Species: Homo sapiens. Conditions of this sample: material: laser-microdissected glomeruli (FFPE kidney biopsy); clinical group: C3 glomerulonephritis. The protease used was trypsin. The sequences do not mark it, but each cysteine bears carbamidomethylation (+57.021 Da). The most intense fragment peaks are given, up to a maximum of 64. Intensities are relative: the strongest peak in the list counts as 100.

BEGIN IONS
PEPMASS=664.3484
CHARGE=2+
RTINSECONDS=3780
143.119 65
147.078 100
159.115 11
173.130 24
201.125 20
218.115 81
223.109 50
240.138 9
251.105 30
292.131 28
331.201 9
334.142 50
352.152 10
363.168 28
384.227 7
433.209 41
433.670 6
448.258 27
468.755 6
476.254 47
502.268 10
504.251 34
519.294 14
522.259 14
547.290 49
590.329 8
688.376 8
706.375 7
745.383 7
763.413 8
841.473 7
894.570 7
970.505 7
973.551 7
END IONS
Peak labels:
ion	m/z
y1 +Q	147.078
y2 +A	218.115
y3 +L	331.201
b2 +SY	251.105
b3 +T	352.152
b5 +VA	522.259
b7 +IA	706.375
b8 +G	763.413
y4-18	384.227
b3-18	334.142
b4-18	433.209
b5-18	504.251
b7-18	688.376
a2	223.109
internal-TV-28	173.130
internal-TV	201.125
internal-AGY	292.131
internal-AGYA	363.168
Top hit: SYTVAIAGYALAQ (prob. 99%)
Calculated mass: 1326.6820 Da | Precursor error: +0.2 ppm | Explained intensity: 66% | Backbone bonds with an ion: 8 of 12 | Protein match: Complement C3 (C3, P01024) | Neutral mass: 1326.682 Da | Peptide ends: one end was not made by the enzyme